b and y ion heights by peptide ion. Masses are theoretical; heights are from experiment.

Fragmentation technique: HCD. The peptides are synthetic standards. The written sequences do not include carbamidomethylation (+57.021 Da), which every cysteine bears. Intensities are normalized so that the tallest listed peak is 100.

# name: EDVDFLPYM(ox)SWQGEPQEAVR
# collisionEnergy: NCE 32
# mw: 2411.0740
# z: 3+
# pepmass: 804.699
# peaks
699.378 = 100 <y6>
885.442 = 94 <y8>
175.119 = 43 <y1>
350.193 = 29 <y6^2+>
245.077 = 27 <b2>
1013.501 = 26 <y9>
847.386 = 23 <y14^2+>
1286.612 = 18 <y11>
606.241 = 18 <b5>
474.267 = 17 <y4>
274.187 = 14 <y2>
459.172 = 13 <b4>
1199.580 = 12 <y10>
345.224 = 12 <y3>
719.325 = 11 <b6>
977.462 = 9 <y16^2+>
903.928 = 7 <y15^2+>
602.326 = 5 <y5>
1433.648 = 5 <y12>
828.421 = 5 <y7>
816.377 = 5 <b7>
979.441 = 1 <b8>
1596.711 = 1 <y13>
1213.508 = 1 <b10>
1399.588 = 1 <b11>
1693.764 = 1 <y14>
//

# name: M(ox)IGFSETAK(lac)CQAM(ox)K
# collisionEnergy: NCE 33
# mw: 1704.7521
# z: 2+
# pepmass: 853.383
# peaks
853.376 = 100 <b8>
261.127 = 63 <b2>
318.148 = 60 <b3>
147.113 = 50 <y1>
294.148 = 22 <y2>
493.244 = 18 <y4>
365.185 = 14 <y3>
465.217 = 9 <b4>
//

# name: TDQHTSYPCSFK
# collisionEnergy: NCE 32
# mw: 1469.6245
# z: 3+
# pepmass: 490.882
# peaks
638.297 = 100 <y5>
319.652 = 63 <y5^2+>
147.113 = 36 <y1>
541.244 = 32 <y4>
381.213 = 23 <y3>
217.082 = 19 <b2>
685.296 = 18 <y11^2+>
670.279 = 17 <b6>
989.440 = 10 <y8>
294.181 = 9 <y2>
888.392 = 9 <y7>
801.360 = 8 <y6>
335.643 = 7 <b6^2+>
833.342 = 6 <b7>
563.753 = 6 <y9^2+>
401.184 = 6 <y6^2+>
583.247 = 5 <b5>
292.127 = 3 <b5^2+>
627.782 = 1 <y10^2+>
417.175 = 1 <b7^2+>
1126.499 = 1 <y9>
930.395 = 1 <b8>
241.603 = 1 <b4^2+>
//

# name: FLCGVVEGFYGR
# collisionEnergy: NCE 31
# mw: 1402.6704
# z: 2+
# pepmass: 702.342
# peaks
827.405 = 100 <y7>
1143.525 = 81 <y10>
983.495 = 67 <y9>
728.336 = 59 <y6>
599.294 = 54 <y5>
261.160 = 31 <b2>
926.473 = 21 <y8>
175.119 = 20 <y1>
421.190 = 15 <b3>
395.204 = 12 <y3>
232.140 = 11 <y2>
542.272 = 9 <y4>
478.212 = 6 <b4>
572.266 = 5 <y10^2+>
676.349 = 5 <b6>
577.280 = 4 <b5>
1256.609 = 1 <y11>
805.391 = 1 <b7>
492.251 = 1 <y9^2+>
414.206 = 1 <y7^2+>
1172.544 = 1 <b10>
//